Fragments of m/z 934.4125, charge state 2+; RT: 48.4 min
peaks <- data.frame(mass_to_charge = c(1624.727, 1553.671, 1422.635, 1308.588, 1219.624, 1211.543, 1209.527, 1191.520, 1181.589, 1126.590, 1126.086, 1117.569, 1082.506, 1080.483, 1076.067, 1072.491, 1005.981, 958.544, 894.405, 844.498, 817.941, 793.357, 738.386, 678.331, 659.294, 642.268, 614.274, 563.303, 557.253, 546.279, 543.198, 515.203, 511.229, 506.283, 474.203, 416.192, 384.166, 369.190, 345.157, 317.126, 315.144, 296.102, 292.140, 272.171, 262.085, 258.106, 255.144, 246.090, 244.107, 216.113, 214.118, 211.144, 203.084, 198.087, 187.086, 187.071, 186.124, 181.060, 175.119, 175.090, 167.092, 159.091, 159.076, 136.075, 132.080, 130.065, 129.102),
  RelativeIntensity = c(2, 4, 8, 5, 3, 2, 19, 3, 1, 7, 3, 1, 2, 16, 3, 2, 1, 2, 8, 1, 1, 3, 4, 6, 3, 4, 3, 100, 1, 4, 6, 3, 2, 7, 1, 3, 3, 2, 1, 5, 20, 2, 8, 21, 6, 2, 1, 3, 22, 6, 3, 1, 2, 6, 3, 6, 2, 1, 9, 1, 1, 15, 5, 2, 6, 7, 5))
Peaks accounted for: y1 +R (175.119); y2 +P (272.171); y4 +PH[+57.0215] (563.303); y5 +D (678.331); y6 +D (793.357); y7 +T (894.405); y8 +W (1080.483); y9 +E (1209.527); y10 +V (1308.588); y11 +N (1422.635); y12 +M (1553.671); y13 +A (1624.727); b2 +GW (244.107); b3 +A (315.144); b6 +MNV (659.294); y2-NH3 (255.144); y4-NH3 (546.279); y9-H2O (1191.520); b5-NH3 (543.198); b6-NH3 (642.268); a2 (216.113); int(AM-CO) (175.090); int(NV-CO) (186.124); int(AM) (203.084); int(NV) (214.118); int(MN) (246.090); int(PH[+57.0215]) (292.140); int(AMN) (317.126); int(MNV) (345.157); int(AMNV) (416.192); int(MNVE) (474.203); W immonium (159.091)
Candidate: GWAMNVEWTDDPH[+57.0215]PR, 70% or none of these, 30%
Observed mass: 1866.810 Da

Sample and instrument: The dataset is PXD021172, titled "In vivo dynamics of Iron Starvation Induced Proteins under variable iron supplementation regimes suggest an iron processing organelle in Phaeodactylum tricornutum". The sample is from Phaeodactylum tricornutum. Sample details: material: cells. Proteolysis was carried out with trypsin. Instrument | Q Exactive Plus.